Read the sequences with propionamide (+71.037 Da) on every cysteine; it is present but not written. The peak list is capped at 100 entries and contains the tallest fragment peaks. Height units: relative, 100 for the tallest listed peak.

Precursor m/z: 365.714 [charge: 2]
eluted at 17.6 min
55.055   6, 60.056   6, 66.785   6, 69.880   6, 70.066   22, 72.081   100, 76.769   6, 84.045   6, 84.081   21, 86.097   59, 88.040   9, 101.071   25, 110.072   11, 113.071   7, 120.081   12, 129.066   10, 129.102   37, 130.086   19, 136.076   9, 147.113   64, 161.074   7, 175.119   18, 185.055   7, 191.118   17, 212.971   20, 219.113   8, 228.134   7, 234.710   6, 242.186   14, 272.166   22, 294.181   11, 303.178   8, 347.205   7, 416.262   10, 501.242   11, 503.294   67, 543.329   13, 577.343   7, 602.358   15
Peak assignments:
72.081 → imm V
84.045 → imm Q-NH3
86.097 → imm L/I
101.071 → a(2)
129.066 → b(2)
175.119 → y(1)
228.134 → b(3)
303.178 → y(2)
416.262 → y(3)
503.294 → y(4)
602.358 → y(5)
Best candidate: GAVSLQR
Posterior probability: 95%
Formula: C30H55N11O10
Bonds covered: 5 of 6
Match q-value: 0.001
Protein's organism: Bos taurus
Measured neutral mass: 729.413 Da

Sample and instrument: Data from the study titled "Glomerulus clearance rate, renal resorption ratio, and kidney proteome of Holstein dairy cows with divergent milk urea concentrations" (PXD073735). The specimen is from Bos taurus. Sample conditions: strain: German Holstein; material: kidney cortex and medulla; medium: total mixed ration, 15% crude protein. The proteins were cleaved with trypsin. Spectra from Q Exactive HF.